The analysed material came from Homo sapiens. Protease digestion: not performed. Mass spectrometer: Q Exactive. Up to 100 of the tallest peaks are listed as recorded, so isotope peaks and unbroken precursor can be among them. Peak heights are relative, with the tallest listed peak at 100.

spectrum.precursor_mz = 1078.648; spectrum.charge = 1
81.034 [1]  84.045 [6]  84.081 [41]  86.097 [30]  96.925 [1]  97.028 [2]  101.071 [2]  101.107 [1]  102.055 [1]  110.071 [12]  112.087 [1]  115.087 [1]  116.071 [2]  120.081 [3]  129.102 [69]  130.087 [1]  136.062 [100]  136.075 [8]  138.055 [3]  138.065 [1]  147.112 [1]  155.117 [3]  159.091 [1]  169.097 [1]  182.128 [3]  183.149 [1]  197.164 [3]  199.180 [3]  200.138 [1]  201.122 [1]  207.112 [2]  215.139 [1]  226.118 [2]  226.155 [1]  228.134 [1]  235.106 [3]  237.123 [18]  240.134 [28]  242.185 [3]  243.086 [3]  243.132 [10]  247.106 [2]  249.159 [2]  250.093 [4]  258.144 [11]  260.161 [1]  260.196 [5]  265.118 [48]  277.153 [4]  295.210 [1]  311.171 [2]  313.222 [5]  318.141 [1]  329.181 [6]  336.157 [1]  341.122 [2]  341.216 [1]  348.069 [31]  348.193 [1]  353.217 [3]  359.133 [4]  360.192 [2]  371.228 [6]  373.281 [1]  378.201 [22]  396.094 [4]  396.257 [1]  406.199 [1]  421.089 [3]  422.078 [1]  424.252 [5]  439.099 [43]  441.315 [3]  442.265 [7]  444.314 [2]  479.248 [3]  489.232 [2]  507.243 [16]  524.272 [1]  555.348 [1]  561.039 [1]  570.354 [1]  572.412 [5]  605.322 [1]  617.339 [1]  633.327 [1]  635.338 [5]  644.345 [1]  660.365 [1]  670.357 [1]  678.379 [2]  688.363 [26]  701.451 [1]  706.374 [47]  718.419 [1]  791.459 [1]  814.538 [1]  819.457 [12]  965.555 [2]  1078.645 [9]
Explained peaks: 265.118 -> b2 | 706.374 -> b6 | 84.081 -> imm. K-NH3 | 86.097 -> imm. L/I | 688.363 -> b6-H2O | 378.201 -> b3 | 237.123 -> a2 | 507.243 -> b4 | 819.457 -> b7 | 1078.645 -> precursor | 136.075 -> imm. Y | 442.265 -> int(LEKA) | 329.181 -> int(EKA) | 84.045 -> imm. E-H2O | 371.228 -> int(LEK) | 313.222 -> int(KAI) | 260.196 -> y2 | 635.338 -> b5 | 572.412 -> y5 | 479.248 -> a4 | 353.217 -> int(LEK-H2O) | 242.185 -> y2-H2O | 441.315 -> int(KAIK) | 489.232 -> b4-H2O | 311.171 -> int(EKA-H2O) | 444.314 -> y4 | 678.379 -> a6 | 791.459 -> a7 | 701.451 -> y6 | 814.538 -> y7 | 406.199 -> int(YLE) | 102.055 -> imm. E | 373.281 -> y3 | 101.107 -> imm. K
Proposed peptide: TYLEKAIKI
Estimated confidence: almost certain, 99%
Chemical formula: C51H87N11O14 | Theoretical neutral mass: 1077.6434 Da | Bond coverage: 6 of 8 | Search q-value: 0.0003 | Protein: Ubiquitin carboxyl-terminal hydrolase 7 (USP7, Q93009) | Location: 1092-1100 | Measured neutral mass: 1077.641 Da